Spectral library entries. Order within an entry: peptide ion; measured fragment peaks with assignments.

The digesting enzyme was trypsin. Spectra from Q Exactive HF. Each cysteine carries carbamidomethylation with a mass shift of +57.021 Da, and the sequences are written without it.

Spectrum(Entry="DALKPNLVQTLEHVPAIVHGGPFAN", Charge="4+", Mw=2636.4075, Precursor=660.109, Mz=[187.071, 199.180, 201.123, 204.098, 209.139, 212.102, 215.139, 217.134, 237.134, 242.150, 242.184, 245.128, 252.108, 260.197, 267.109, 272.167, 282.180, 300.155, 325.187, 381.247, 424.255, 453.283, 468.235, 496.231, 518.309, 531.797, 575.331, 580.311, 632.351, 639.346, 691.346, 708.368, 716.391, 730.400, 752.431, 753.425, 766.443, 779.931, 800.376, 802.777, 848.473, 851.496, 864.478, 868.492, 876.470, 881.986, 882.475, 895.487, 919.506, 920.517, 947.515, 963.438, 970.051, 990.044, 1004.042, 1019.495, 1032.550, 1062.550, 1079.555, 1080.584, 1118.573, 1131.615, 1322.715, 1511.848], I=[100, 21, 17, 39, 27, 44, 17, 27, 25, 26, 37, 20, 17, 15, 16, 20, 9, 22, 52, 9, 19, 17, 31, 16, 27, 17, 19, 9, 31, 29, 17, 19, 18, 63, 59, 21, 9, 39, 21, 21, 64, 30, 15, 11, 65, 34, 29, 17, 24, 29, 58, 37, 17, 34, 22, 18, 43, 24, 17, 20, 15, 44, 36, 16], ion=["b(2)", "", "", "y(2)", "", "internal GGP", "", "", "", "", "", "", "internal HGG", "", "", "", "internal PAI", "b(3)", "internal PNL", "internal VPAI", "internal PNLV", "internal LKPN", "", "", "internal PAIVH", "b(10)-H2O^2+", "internal PAIVHG", "", "", "b(6)", "", "", "", "b(13)^2+", "b(7)", "", "", "b(14)^2+", "", "", "", "b(8)", "", "", "", "", "", "", "", "b(17)^2+", "", "", "b(18)^2+", "", "", "", "", "", "y(11)", "", "", "", "b(12)", ""])
Match confidence: very strong, 99%

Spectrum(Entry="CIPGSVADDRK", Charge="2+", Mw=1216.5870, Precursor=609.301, Mz=[84.081, 86.097, 110.072, 121.106, 121.322, 129.103, 133.043, 136.076, 147.113, 155.081, 155.118, 161.038, 175.119, 183.113, 199.180, 201.105, 229.099, 242.112, 246.127, 256.456, 274.123, 290.145, 303.077, 303.109, 303.212, 323.168, 341.182, 355.068, 395.703, 408.695, 418.240, 463.740, 472.743, 604.302, 703.369, 766.401, 790.398, 816.381, 847.422, 848.412, 926.468, 944.476, 1149.272], I=[8, 14, 7, 2, 2, 6, 8, 8, 3, 7, 8, 8, 8, 3, 2, 3, 7, 7, 100, 2, 11, 6, 3, 2, 7, 2, 2, 3, 2, 2, 11, 4, 23, 9, 2, 2, 8, 15, 13, 3, 3, 54, 2], ion=["imm K-NH3", "imm L/I", "", "", "", "y(1)-H2O", "a(1)", "", "y(1)", "internal PG", "", "", "", "", "", "", "", "internal PGS", "a(2)", "", "b(2)", "", "", "", "y(2)", "", "internal PGSV", "", "y(7)^2+", "", "y(3)", "y(9)-H2O^2+", "y(9)^2+", "y(5)", "y(6)", "", "y(7)", "", "y(8)", "", "y(9)-H2O", "y(9)", ""])
Match confidence: very strong, 99%

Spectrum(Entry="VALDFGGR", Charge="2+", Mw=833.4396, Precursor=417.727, Mz=[69.070, 70.066, 72.081, 74.061, 84.045, 84.081, 86.097, 102.055, 110.071, 112.087, 120.081, 129.102, 130.086, 136.075, 143.118, 147.113, 155.082, 157.097, 157.133, 158.092, 169.133, 171.113, 172.107, 173.092, 173.129, 175.119, 183.113, 185.129, 197.129, 201.087, 201.123, 205.098, 211.312, 215.114, 229.118, 232.141, 260.198, 263.139, 286.141, 310.175, 360.700, 362.185, 379.209, 401.195, 411.225, 436.230, 524.274, 533.243, 534.230, 551.256, 664.339, 735.379], I=[3, 21, 100, 1, 2, 5, 95, 3, 2, 2, 10, 9, 3, 5, 41, 6, 2, 2, 14, 6, 6, 32, 2, 4, 3, 12, 2, 4, 5, 2, 4, 2, 2, 6, 4, 3, 3, 3, 3, 8, 3, 2, 3, 2, 4, 57, 2, 3, 3, 36, 18, 10], ion=["", "", "imm V", "", "", "", "imm L/I", "", "", "imm R-NH3", "imm F", "", "", "", "a(2)", "", "", "", "internal AL-CO", "y(1)-NH3", "", "b(2)", "", "", "", "y(1)", "", "internal AL", "", "", "internal LD-CO", "internal FG", "", "y(2)-NH3", "internal LD", "y(2)", "", "", "", "", "", "", "", "", "", "y(4)", "", "y(5)-H2O", "y(5)-NH3", "y(5)", "y(6)", "y(7)"])
Match confidence: strong, 95%

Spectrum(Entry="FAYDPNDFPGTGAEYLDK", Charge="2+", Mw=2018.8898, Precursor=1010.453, Mz=[147.113, 155.082, 159.091, 175.118, 184.108, 185.091, 191.117, 199.180, 201.123, 204.132, 207.112, 211.848, 212.102, 215.138, 219.113, 227.174, 233.092, 235.107, 243.108, 244.164, 249.122, 258.144, 262.140, 279.096, 310.100, 327.129, 337.152, 350.132, 366.177, 375.221, 377.145, 384.186, 421.173, 429.176, 442.156, 446.204, 474.196, 485.224, 495.218, 497.204, 513.235, 538.292, 589.222, 658.279, 667.323, 676.294, 701.381, 716.397, 738.370, 761.370, 789.371, 795.389, 896.431, 897.436, 904.398, 922.428, 953.450, 1032.492, 1050.508, 1100.560, 1197.576, 1312.597, 1506.692, 1523.690], I=[19, 4, 8, 12, 4, 5, 46, 13, 5, 4, 5, 11, 17, 4, 48, 12, 5, 4, 5, 4, 4, 5, 21, 14, 4, 62, 4, 10, 4, 10, 5, 4, 4, 11, 11, 17, 16, 4, 9, 12, 19, 16, 5, 4, 5, 15, 10, 4, 4, 4, 10, 18, 4, 5, 20, 4, 13, 15, 100, 5, 19, 9, 4, 18], ion=["y(1)", "internal PG", "", "", "internal PN-CO", "", "a(2)", "", "", "", "internal AY-CO", "", "internal PN", "", "b(2)", "", "", "internal AY", "", "", "", "", "y(2)", "internal YD", "", "internal DPN", "", "internal AYD", "", "y(3)", "internal NDF", "internal PGTGA", "internal GAEY", "", "internal DPND", "", "internal PNDF", "", "", "b(4)", "", "y(4)", "", "", "y(5)", "", "", "", "y(6)", "", "", "y(7)", "y(8)", "", "", "", "y(9)", "y(10)-H2O", "y(10)", "", "y(11)", "y(12)", "y(14)-NH3", "y(14)"])
Match confidence: very strong, 99%

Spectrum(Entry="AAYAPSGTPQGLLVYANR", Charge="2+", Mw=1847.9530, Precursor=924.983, Mz=[129.102, 130.086, 136.076, 141.102, 147.113, 155.081, 157.097, 159.092, 167.082, 169.097, 173.128, 175.119, 183.149, 185.092, 201.124, 211.027, 211.143, 226.119, 226.155, 228.134, 229.118, 234.144, 235.107, 242.113, 254.149, 261.123, 268.166, 306.144, 310.212, 315.164, 325.150, 325.222, 339.240, 343.161, 353.220, 358.159, 360.196, 367.233, 371.191, 377.180, 397.208, 438.270, 523.264, 563.282, 565.818, 581.292, 622.328, 701.322, 735.419, 736.408, 736.892, 777.378, 797.366, 905.514, 1033.585, 1130.631, 1288.695, 1348.633, 1375.738, 1376.724, 1383.652, 1454.767, 1472.783, 1483.713], I=[16, 5, 100, 5, 12, 16, 6, 7, 5, 7, 6, 10, 8, 14, 10, 5, 13, 11, 9, 8, 8, 6, 8, 6, 27, 11, 12, 47, 6, 7, 12, 9, 12, 11, 13, 8, 8, 8, 3, 6, 7, 6, 21, 6, 8, 57, 9, 3, 11, 7, 6, 6, 5, 17, 5, 73, 11, 6, 11, 7, 10, 6, 55, 5], ion=["", "", "imm Y", "internal AP-CO", "", "", "internal PS-CO", "", "internal PS-H2O", "internal AP", "", "y(1)", "", "internal PS", "", "", "", "internal PQ", "", "", "", "", "internal AY", "internal PSG", "", "", "", "b(3)", "", "", "", "", "", "internal PSGT", "", "", "y(3)", "", "", "b(4)", "", "", "y(4)", "", "y(10)^2+", "", "y(5)", "b(8)-H2O", "y(6)", "", "y(14)^2+", "", "", "y(8)", "y(9)", "y(10)", "y(12)", "", "y(13)", "", "", "y(14)-H2O", "y(14)", ""])
Match confidence: very strong, 99%